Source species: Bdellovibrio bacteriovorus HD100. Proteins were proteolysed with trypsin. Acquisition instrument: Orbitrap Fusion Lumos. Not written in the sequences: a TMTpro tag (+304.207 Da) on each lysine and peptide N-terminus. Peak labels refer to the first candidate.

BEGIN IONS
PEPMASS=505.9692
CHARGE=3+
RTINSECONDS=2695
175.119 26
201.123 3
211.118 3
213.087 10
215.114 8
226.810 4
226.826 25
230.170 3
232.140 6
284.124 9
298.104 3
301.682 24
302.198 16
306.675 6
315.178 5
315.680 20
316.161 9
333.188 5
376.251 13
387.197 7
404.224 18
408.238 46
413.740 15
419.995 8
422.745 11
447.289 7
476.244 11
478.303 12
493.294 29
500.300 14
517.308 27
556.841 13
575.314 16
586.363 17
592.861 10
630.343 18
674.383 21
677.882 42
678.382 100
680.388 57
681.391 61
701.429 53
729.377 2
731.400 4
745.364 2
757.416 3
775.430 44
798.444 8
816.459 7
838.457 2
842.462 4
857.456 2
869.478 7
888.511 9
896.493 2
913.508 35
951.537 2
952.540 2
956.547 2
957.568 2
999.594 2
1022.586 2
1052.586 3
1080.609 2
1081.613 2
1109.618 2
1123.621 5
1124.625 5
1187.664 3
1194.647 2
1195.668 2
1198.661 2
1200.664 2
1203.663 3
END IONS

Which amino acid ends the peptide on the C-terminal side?
It is arginine (R).

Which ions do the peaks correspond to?
175.119 y1, 232.140 y2, 333.188 y3, 404.224 y4, 517.308 y5, 701.429 y7, 816.459 y8, 913.508 y9, 376.251 b1, 447.289 b2, 302.198 b3^2, 408.238 b5^2, 999.594 b7, 500.300 b7^2, 556.841 b8^2, 215.114 y2-NH3, 315.178 y3-H2O, 316.161 y3-NH3, 387.197 y4-NH3, 1052.586 y10-NH3, 1123.621 y11-NH3, 586.363 b3-NH3, 798.444 b5-NH3, 869.478 b6-NH3, 284.124 internal PDA, 1124.625 y11-NH3 13C

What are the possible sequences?
AARPDAIIATGR
Estimated probability: 0.99
Apparently also in the isolation window: TSHITVVVSDR (3+), giving 476.244 y4, 493.294 b2, 575.314 y5, 674.383 y6, 775.430 y7, 888.511 y8